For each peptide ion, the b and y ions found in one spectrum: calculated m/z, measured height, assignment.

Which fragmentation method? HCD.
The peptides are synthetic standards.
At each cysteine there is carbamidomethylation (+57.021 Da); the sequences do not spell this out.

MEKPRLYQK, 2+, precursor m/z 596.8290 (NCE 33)
147.113;34 [y1]
261.090;17 [b2]
275.171;6 [y2]
402.740;7 [y6(2+)]
438.235;4 [y3]
459.747;3 [b7(2+)]
466.787;46 [y7(2+)]
523.776;9 [b8(2+)]
531.309;15 [y8(2+)]
551.319;2 [y4]
642.339;6 [b5]
707.420;3 [y5]
755.423;5 [b6]
804.473;100 [y6]
918.487;20 [b7]
932.568;30 [y7]
1046.545;23 [b8]
1061.610;14 [y8]

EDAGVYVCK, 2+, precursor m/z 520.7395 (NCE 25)
147.113;10 [y1]
245.077;21 [b2]
285.141;1 [y4(2+)]
307.143;40 [y2]
316.114;5 [b3]
334.675;4 [y5(2+)]
363.186;2 [y6(2+)]
373.135;4 [b4]
398.705;8 [y7(2+)]
406.212;27 [y3]
472.204;3 [b5]
569.275;100 [y4]
668.344;11 [y5]
725.365;23 [y6]
796.402;16 [y7]
911.429;3 [y8]

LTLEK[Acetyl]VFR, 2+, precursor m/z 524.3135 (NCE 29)
175.119;9 [y1]
215.139;45 [b2]
296.184;2 [y4(2+)]
322.187;17 [y2]
328.223;1 [b3]
360.706;6 [y5(2+)]
417.248;41 [y6(2+)]
421.256;20 [y3]
457.266;2 [b4]
467.771;9 [y7(2+)]
591.361;45 [y4]
627.371;2 [b5]
720.404;72 [y5]
833.488;100 [y6]
934.536;35 [y7]

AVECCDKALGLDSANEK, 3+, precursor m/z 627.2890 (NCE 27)
147.113;2 [y1]
171.113;29 [b2]
276.155;2 [y2]
300.155;4 [b3]
388.693;4 [y7(2+)]
390.198;4 [y3]
417.204;2 [y8(2+)]
432.173;3 [b7(2+)]
460.186;1 [b4]
461.235;4 [y4]
467.691;7 [b8(2+)]
473.746;2 [y9(2+)]
524.234;2 [b9(2+)]
548.267;18 [y5]
552.744;3 [b10(2+)]
573.312;2 [y11(2+)]
609.286;2 [b11(2+)]
630.825;3 [y12(2+)]
663.294;41 [y6]
710.840;13 [y13(2+)]
735.244;2 [b6]
776.378;11 [y7]
790.856;37 [y14(2+)]
833.400;56 [y8]
855.377;100 [y15(2+)]
863.339;4 [b7]
904.911;3 [y16(2+)]
934.376;26 [b8]
946.484;10 [y9]
1017.521;5 [y10]
1047.460;6 [b9]
1104.481;8 [b10]

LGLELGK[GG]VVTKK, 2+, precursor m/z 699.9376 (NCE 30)
147.113;18 [y1]
171.113;17 [b2]
275.208;14 [y2]
284.197;21 [b3]
376.255;30 [y3]
413.239;46 [b4]
437.279;2 [y7(2+)]
475.324;18 [y4]
493.821;13 [y8(2+)]
512.313;4 [b9(2+)]
526.324;10 [b5]
558.343;32 [y9(2+)]
574.392;15 [y5]
614.885;40 [y10(2+)]
643.396;61 [y11(2+)]
816.530;16 [y6]
825.483;10 [b7]
873.552;100 [y7]
924.551;11 [b8]
986.636;70 [y8]
1023.620;14 [b9]
1115.678;28 [y9]
1124.667;9 [b10]
1228.762;4 [y10]
1252.762;4 [b11]
1285.784;5 [y11]

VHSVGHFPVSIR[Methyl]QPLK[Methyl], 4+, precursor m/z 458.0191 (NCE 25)
161.128;4 [y1]
237.135;13 [b2]
309.161;19 [b6(2+)]
355.897;13 [y9(3+)]
382.696;9 [b7(2+)]
404.920;4 [y10(3+)]
435.282;3 [y7(2+)]
450.607;4 [y11(3+)]
469.614;5 [y12(3+)]
480.257;3 [b5]
484.816;5 [y8(2+)]
502.637;2 [y13(3+)]
531.647;35 [y14(3+)]
533.343;100 [y9(2+)]
577.334;10 [y15(3+)]
606.877;17 [y10(2+)]
617.315;16 [b6]
703.917;6 [y12(2+)]

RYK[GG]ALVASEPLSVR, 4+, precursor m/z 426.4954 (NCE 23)
175.119;6 [y1]
181.113;4 [y3(2+)]
274.187;9 [y2]
281.658;3 [b3(2+)]
286.182;64 [y5(2+)]
317.177;4 [b4(2+)]
361.219;100 [y3]
373.719;10 [b5(2+)]
423.253;14 [b6(2+)]
458.772;14 [b7(2+)]
474.303;25 [y4]
502.288;12 [b8(2+)]
562.310;3 [b3]
566.809;29 [b9(2+)]
571.356;55 [y5]
615.336;19 [b10(2+)]
633.347;6 [b4]
700.399;3 [y6]
746.431;9 [b5]
787.431;5 [y7]
845.499;10 [b6]
858.468;4 [y8]
916.536;9 [b7]

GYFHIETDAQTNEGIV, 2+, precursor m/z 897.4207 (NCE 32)
118.086;8 [y1]
221.092;4 [b2]
231.170;30 [y2]
482.214;11 [b8(2+)]
505.219;81 [b4]
517.733;36 [b9(2+)]
581.762;18 [b10(2+)]
618.303;92 [b5]
632.286;22 [b11(2+)]
747.346;72 [b6]
753.828;48 [b13(2+)]
782.339;9 [b14(2+)]
848.394;27 [b7]
963.421;94 [b8]
1034.458;100 [b9]
1162.516;91 [b10]
1263.564;38 [b11]
1377.607;15 [b12]
1506.650;11 [b13]
1563.671;31 [b14]

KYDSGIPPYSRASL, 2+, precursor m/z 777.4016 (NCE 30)
292.166;4 [b2]
407.193;7 [b3]
445.740;3 [y8(2+)]
494.225;2 [b4]
533.304;2 [y5]
551.246;4 [b5]
664.330;37 [b6]
711.854;2 [b13(2+)]
761.383;2 [b7]
793.420;7 [y7]
890.473;100 [y8]
1003.557;3 [y9]
1060.579;4 [y10]
1147.611;6 [y11]
1262.638;7 [y12]
1425.701;2 [y13]

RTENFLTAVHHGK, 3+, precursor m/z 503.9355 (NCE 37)
147.113;3 [y1]
204.134;10 [y2]
239.630;3 [y4(2+)]
258.156;3 [b2]
289.164;3 [y5(2+)]
324.682;2 [y6(2+)]
341.193;40 [y3]
375.206;5 [y7(2+)]
387.199;16 [b3]
431.725;4 [b7(2+)]
478.252;21 [y4]
501.242;100 [b4]
577.320;11 [y5]
648.310;75 [b5]
749.405;33 [y7]
761.394;12 [b6]
933.479;4 [b8]
1032.547;3 [b9]